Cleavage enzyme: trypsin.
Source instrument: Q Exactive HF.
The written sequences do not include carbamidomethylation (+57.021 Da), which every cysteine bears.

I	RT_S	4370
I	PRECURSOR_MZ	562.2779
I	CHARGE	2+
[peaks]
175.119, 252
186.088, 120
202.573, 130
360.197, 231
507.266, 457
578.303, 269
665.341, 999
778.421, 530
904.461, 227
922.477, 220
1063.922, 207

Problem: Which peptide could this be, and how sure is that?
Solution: GGSGSLSAFGQR (very high, 99%)

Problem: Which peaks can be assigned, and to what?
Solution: y1 (175.119); y3 (360.197); y4 (507.266); y5 (578.303); y6 (665.341); y7 (778.421); y9 (922.477); y9-H2O (904.461); int(GQ) (186.088)

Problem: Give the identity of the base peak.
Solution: m/z 665.341 corresponds to y6, i.e. the last 6 residues (SAFGQR), charge 1+.